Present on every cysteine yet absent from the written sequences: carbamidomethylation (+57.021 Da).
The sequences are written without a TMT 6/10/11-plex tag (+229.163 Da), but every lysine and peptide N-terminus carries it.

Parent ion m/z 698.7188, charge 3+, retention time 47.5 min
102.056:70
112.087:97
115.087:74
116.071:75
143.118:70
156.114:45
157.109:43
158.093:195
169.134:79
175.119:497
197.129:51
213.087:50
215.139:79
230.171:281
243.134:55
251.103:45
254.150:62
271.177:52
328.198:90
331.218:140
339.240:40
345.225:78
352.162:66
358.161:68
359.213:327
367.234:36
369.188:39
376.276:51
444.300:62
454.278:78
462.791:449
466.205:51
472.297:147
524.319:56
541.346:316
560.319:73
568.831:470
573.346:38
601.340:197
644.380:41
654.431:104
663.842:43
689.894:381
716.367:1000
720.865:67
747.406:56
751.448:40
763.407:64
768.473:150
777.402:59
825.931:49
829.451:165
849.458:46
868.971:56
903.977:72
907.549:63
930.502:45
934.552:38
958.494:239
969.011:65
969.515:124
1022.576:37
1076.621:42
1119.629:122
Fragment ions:
y1 175.119
y3 345.225
y5 541.346
y5^2 271.177
y6 654.431
y7 768.473
y8^2 462.791
y10^2 568.831
y12^2 689.894
y13^2 747.406
b1 359.213
b2 472.297
b3 601.340
b4 716.367
b5 829.451
b6 958.494
b9^2 663.842
b10^2 720.865
b11^2 777.402
b12^2 825.931
b14^2 903.977
y1-18 157.109
y1-17 158.093
y3-17 328.198
y5-17 524.319
y7-17 751.448
y8-17 907.549
y9-17 1022.576
y10-17 1119.629
y10-17^2 560.319
a1 331.218
a3 573.346
a6 930.502
int PV-28 169.134
int PV 197.129
int PD 213.087
int LE-28 215.139
int LE 243.134
int PVG 254.150
int LED 358.161
int LPVG 367.234
int PDR 369.188
immonium E 102.056
immonium R-17 112.087
whole tag 230.171
Best match: ELEDIEPDRNLPVGLR - very strong, 99%
Modified residues: only the fixed ones
Monoisotopic mass: 2093.1320 Da
Error: +1.2 ppm
Share of listed intensity explained: 86%
Protein: Leiomodin-2 (Lmod2, Q3UHZ5)
Protein positions: 36-51
Measured neutral mass: 2093.135 Da

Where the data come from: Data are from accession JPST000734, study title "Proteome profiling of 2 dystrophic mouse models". The origin of the sample is Mus musculus. Recorded for this sample: strain: C57BL/6 background; material: tibialis anterior muscle; health: mixed: healthy and Duchenne muscular dystrophy models; multiplexed genotypes: wild type, mdx, mdx52 (3 mice each); fraction: IEF fraction 26. Proteins were cut into peptides with trypsin. Data were collected with HCD fragmentation on Q Exactive.